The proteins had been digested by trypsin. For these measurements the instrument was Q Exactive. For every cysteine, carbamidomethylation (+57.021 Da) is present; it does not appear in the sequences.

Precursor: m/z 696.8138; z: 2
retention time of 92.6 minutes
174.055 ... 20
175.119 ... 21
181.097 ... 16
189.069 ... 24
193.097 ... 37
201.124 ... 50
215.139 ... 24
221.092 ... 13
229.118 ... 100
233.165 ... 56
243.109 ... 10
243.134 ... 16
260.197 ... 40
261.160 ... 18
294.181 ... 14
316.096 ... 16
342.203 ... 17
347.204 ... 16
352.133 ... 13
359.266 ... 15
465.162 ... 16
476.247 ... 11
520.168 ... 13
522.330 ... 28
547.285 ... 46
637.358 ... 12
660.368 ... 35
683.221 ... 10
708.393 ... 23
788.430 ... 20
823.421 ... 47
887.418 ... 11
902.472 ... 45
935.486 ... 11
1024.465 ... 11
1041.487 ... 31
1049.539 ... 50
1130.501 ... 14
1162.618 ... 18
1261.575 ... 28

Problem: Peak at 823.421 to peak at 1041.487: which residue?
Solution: That is a gap of 218.066, so it matches tryptophan (W) with dioxidation (residue mass 218.069).

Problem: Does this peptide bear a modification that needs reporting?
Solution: Modified: yes (dioxidation on W4).

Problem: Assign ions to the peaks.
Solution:
mz,ion
260.197,y2+
359.266,y3+
522.330,y4+
637.358,y5+
708.393,y6+
823.421,y7+
1041.487,y8+
1261.575,y10+
189.069,b2+
352.133,b3+
1024.465,y8-NH3+
465.162,internal-DADY
520.168,internal-W(+31.99)DAD

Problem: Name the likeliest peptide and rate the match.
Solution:
1. MGYW(+31.99)DADYVIK, probability 90%

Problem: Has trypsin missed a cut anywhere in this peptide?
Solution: Zero missed sites.

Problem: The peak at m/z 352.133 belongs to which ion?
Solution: It is b3+ at m/z 352.133: the first 3 residues (MGY), charge 1+.